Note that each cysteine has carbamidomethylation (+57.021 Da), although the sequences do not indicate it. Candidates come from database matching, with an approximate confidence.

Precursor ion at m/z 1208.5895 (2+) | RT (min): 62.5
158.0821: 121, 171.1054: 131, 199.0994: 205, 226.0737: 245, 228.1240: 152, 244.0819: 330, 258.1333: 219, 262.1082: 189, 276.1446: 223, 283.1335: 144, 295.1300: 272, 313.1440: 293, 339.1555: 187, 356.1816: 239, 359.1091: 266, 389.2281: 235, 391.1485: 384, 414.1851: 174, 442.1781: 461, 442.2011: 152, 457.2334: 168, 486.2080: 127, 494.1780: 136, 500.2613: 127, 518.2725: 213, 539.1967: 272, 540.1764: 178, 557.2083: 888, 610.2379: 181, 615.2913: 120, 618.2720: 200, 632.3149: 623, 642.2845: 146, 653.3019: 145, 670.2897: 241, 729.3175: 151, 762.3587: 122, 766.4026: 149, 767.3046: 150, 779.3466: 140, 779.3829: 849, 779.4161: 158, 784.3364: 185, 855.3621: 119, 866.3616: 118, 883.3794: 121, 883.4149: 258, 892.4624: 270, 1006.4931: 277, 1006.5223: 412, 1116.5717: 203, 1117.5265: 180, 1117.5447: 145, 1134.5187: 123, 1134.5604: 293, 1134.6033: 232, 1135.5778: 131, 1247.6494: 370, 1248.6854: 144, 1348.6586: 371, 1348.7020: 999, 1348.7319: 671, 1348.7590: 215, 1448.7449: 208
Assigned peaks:
b3+	283.1335
int. PTN	313.1440
y3+	389.2281
int. TLQN	457.2334
y4-H2O+	500.2613
y4+	518.2725
int. PTNED	557.2083
b6-NH3+	610.2379
y5-NH3+	615.2913
y5+	632.3149
int. PTNEDL	670.2897
y6-NH3+	762.3587
y6+	779.3829
b8+	855.3621
y7+	892.4624
y8+	1006.5223
y9-H2O+	1116.5717
y9-NH3+	1117.5447
y9+	1134.5604
y10+	1247.6494
y11+	1348.7020
Putative peptide: NAPTNEDLNVTLQNIFNEIEK
Estimated confidence: 0.90
PTMs: none | Chemical formula: C104H166N28O38 | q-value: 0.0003 | From protein: site-specific DNA-methyltransferase (adenine-specific) (BIZ48_03595, A0A1Q9J9G4) | Protein's organism: Helicobacter pylori | Residues the ladder does not order: N1-P3, T4-L8, N9-V10, I19-K21

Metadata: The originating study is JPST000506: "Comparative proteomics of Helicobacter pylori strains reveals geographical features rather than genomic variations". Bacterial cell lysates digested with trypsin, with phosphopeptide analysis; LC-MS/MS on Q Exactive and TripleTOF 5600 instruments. Sample details: organism: Helicobacter pylori. Digestion of the proteins employed trypsin.